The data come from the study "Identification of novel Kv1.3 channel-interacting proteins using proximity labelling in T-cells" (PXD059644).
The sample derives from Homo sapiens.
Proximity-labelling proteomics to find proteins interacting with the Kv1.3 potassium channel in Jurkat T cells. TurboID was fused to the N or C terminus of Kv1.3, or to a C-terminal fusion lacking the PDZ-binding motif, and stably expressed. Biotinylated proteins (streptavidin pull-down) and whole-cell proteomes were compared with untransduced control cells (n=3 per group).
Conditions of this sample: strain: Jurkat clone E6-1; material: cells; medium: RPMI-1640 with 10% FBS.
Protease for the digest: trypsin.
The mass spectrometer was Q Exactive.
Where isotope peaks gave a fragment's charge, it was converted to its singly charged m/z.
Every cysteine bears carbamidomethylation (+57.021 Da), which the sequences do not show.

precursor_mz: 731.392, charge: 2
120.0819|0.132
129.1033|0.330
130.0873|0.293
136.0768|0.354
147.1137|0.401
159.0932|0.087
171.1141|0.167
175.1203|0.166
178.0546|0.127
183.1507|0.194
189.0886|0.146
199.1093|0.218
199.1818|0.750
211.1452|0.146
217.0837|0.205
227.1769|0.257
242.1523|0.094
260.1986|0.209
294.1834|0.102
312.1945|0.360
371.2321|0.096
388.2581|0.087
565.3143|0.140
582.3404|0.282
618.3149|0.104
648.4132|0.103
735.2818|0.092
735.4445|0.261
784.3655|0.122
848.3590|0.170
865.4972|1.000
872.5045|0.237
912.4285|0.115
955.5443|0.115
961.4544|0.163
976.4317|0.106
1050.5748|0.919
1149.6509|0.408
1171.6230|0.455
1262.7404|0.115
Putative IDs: {"LISEM(+15.99)HSFIQIK": "99%"}
Modified residues: oxidation on M5
Theoretical neutral mass: 1460.7697 Da
Backbone bonds with an ion: 8 of 11
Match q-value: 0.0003
Precursor neutral mass: 1460.769 Da
Stretches of unproven order: S3-M5
Fragment matches:
199.1818 → a2
1171.6230 → y10-CH4SO
147.1137 → y1
129.1033 → y1-H2O
130.0873 → y1-NH3
735.4445 → y6
227.1769 → b2
872.5045 → y7
260.1986 → y2
961.4544 → b8
120.0819 → imm(F)
955.5443 → y8-CH4SO
618.3149 → y10^2
648.4132 → y5
371.2321 → y3-NH3
388.2581 → y3